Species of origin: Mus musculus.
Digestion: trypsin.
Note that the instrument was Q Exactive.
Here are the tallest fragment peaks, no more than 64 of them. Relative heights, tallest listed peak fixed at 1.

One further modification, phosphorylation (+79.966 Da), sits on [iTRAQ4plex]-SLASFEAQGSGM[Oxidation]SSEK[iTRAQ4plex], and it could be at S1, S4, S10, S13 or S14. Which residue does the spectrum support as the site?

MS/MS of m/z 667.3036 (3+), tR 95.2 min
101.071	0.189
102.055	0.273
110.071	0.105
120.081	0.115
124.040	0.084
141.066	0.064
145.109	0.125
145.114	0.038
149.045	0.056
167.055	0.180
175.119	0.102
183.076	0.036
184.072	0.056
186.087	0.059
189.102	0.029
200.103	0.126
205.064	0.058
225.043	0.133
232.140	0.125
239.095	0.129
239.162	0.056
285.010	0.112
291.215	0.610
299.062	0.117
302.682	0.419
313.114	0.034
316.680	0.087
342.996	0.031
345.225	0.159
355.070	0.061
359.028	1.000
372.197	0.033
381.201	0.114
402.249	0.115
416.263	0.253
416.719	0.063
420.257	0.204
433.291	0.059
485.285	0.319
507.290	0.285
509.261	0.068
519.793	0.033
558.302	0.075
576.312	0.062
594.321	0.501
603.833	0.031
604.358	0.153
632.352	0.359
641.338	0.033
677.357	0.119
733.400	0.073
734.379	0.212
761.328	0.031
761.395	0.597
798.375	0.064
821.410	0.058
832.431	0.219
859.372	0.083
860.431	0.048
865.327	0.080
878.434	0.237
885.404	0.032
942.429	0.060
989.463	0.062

Localization to S4 is in line with b_1 at 232.140, b_2 at 345.225 and b_3 at 416.263; localization to S1 is not. The fragment evidence, b_6 at 859.372, y_7 at 885.404 and y_8 at 942.429, agrees with S4 but not with S10. Compatible with y_4 at 594.321, y_6 at 798.375 and b_6 at 859.372: S4. Not compatible: S13. The site is S4, that is, [iTRAQ4plex]-SLAS[Phospho]FEAQGSGM[Oxidation]SSEK[iTRAQ4plex].

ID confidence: 0.99
Assignments: 101.07 Q immonium, 102.06 E immonium, 120.08 F immonium, 145.11 whole tag, 186.09 int QG, 200.10 int AQ, 205.06 int GM[Oxidation], 232.14 b_1, 291.22 y_1, 345.23 b_2, 402.25 y_2-18, 416.26 b_3, 420.26 y_2, 485.29 b_4-98, 507.29 y_3, 576.31 y_4-18, 594.32 y_4, 632.35 b_5-98, 677.36 y_5-64, 734.38 y_6-64, 761.40 b_6-98, 798.38 y_6, 821.41 y_7-64, 832.43 b_7-98, 859.37 b_6, 878.43 y_8-64, 885.40 y_7, 942.43 y_8